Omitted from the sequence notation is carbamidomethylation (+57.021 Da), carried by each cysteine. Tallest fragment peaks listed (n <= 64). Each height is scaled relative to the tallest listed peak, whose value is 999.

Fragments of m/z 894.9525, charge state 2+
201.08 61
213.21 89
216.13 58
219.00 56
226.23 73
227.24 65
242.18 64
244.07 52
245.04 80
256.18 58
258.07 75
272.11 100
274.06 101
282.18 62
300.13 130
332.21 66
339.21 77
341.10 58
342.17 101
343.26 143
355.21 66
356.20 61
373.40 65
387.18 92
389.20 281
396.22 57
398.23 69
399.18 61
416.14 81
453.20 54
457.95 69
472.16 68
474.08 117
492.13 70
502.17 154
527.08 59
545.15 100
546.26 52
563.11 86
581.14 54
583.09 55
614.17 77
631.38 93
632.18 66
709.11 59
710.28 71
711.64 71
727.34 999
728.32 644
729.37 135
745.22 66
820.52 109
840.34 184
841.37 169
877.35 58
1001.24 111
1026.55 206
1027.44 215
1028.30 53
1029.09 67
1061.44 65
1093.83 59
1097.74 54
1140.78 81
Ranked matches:
- SADSMASLWIPQLGGQK | secure
Chemical formula: C78H125N21O25S
Calculated mass: 1787.8876 Da
Error: +1.6 ppm
Explained intensity: 37%
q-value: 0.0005
Protein: Quinol oxidase subunit 2 (qoxA, P34957)
Location: 171-187
Taxon: Bacillus subtilis
Neutral mass: 1787.890 Da
Termini: one end was not made by the enzyme
Peaks accounted for: b3-H2O 256.18 | y2-NH3 258.07 | b3 274.06 | y3 332.21 | y4 389.20 | b5-H2O 474.08 | b5 492.13 | y5 502.17 | b6-H2O 545.15 | b6 563.11 | y7-NH3 710.28 | y7 727.34 | b8-H2O 745.22 | y8 840.34 | y9 1026.55

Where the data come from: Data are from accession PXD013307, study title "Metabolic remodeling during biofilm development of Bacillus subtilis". Species sampled: Bacillus subtilis subsp. subtilis NCIB 3610 = ATCC 6051 = DSM 10. Recorded for this sample: strain: NCIB 3610; material: pellicle biofilm cells; time: 32 h. The protease here was trypsin. Fragment ions were generated by HCD. Fragment m/z values are accurate only to about 0.5.